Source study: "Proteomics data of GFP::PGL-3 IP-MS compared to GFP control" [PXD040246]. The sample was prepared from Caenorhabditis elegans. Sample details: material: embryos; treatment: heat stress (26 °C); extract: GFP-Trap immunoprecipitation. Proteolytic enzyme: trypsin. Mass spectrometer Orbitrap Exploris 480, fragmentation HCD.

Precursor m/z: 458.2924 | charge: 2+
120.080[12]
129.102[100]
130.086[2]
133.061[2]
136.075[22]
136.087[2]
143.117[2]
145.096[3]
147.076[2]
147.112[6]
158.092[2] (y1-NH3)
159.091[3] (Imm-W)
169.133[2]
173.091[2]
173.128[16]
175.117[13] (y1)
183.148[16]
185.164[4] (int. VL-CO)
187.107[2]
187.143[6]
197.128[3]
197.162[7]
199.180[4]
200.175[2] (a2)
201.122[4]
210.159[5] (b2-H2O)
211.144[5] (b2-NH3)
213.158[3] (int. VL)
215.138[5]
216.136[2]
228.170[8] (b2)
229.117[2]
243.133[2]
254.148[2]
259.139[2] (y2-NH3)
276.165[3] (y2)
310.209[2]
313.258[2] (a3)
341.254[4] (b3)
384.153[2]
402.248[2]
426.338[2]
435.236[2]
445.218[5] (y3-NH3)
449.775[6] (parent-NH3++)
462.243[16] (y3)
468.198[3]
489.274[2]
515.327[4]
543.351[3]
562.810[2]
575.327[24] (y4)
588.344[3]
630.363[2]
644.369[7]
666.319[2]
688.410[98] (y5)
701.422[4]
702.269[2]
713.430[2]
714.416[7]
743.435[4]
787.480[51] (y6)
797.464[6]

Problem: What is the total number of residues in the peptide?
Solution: The peptide has 7 residues.

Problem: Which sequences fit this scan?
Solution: KVLIWTR
Confidence in the match: 0.99

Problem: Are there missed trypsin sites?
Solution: Total missed: 1 (after K1).

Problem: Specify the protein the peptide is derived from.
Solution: Ubiquitin carboxyl-terminal hydrolase 7 (math-33, Q7JKC3), residues 855 to 861.